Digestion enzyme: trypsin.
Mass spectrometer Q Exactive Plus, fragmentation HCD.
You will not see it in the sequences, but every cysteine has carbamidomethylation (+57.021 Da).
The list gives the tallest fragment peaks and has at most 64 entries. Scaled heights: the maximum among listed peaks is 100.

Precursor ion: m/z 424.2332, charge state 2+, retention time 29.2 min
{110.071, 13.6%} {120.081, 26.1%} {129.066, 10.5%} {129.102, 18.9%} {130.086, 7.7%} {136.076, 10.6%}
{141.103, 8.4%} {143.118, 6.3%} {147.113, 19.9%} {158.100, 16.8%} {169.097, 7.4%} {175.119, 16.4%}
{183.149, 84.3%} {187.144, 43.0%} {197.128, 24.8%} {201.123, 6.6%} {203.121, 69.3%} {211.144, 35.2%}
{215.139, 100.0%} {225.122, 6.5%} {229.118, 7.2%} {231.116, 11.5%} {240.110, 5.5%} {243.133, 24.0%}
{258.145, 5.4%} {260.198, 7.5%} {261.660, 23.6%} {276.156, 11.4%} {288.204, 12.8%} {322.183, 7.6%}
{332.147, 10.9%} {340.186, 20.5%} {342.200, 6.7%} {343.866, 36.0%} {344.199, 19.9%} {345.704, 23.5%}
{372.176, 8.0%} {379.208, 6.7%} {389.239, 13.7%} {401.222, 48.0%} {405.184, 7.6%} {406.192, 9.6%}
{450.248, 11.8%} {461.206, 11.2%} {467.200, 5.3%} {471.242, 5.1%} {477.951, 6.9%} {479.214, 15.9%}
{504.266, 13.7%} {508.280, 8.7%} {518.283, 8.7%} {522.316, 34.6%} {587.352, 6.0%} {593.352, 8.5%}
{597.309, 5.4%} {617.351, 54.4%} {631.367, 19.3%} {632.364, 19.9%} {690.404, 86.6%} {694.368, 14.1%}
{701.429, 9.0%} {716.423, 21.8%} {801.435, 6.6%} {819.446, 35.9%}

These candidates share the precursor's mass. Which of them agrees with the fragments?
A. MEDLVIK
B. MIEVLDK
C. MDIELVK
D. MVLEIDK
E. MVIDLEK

Which one? E, MVIDLEK. Matches among the b and y ions: 3 for A, 2 for B, 2 for C, 6 for D and 8 for E.

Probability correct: 0.99
Assigned peaks:
- y1-H2O, 129.102
- y1-NH3, 130.086
- y1, 147.113
- a2, 203.121
- b2, 231.116
- y2-H2O, 258.145
- y2, 276.156
- b3, 344.199
- y3, 389.239
- y4, 504.266
- y5, 617.351
- y6, 716.423